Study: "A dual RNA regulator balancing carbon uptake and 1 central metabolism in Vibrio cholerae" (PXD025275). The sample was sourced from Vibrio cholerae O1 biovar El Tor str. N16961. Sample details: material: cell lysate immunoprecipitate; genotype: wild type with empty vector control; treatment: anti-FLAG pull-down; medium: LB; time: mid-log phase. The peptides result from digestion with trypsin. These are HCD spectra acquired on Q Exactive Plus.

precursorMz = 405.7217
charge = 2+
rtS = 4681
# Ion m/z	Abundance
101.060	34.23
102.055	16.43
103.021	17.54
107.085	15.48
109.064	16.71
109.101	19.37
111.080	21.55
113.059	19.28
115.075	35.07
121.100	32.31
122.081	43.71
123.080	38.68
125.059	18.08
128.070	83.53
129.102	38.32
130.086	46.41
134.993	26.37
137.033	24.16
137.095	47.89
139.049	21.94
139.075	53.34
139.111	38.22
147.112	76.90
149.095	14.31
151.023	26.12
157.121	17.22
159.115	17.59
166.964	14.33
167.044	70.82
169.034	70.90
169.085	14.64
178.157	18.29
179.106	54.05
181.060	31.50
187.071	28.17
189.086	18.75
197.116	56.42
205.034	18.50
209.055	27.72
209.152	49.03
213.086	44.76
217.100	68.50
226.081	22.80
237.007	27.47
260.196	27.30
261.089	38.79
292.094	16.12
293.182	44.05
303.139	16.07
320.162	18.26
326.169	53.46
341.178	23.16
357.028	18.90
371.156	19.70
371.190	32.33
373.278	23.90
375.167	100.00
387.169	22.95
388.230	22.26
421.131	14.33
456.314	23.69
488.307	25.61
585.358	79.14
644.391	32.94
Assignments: 147.112 y1, 260.196 y2, 373.278 y3, 488.307 y4, 585.358 y5, 293.182 y5++, 226.081 b2, 129.102 y1-H2O, 130.086 y1-NH3, 209.055 b2-NH3, 421.131 b4-NH3
Candidate peptides: {"[-17.0265]-QNPDLIK": 0.98}
PTMs: cyclisation to pyroglutamate on the N-terminus
Monoisotopic mass: 809.4283 Da
Explained intensity: 20%
Bonds covered: 5 of 6
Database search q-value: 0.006
From protein: Signal recognition particle protein (ffh, Q9KUG1)
Protein's organism: Vibrio cholerae
Measured neutral mass: 809.429 Da
Order not fixed by the main ion series: Q1-N2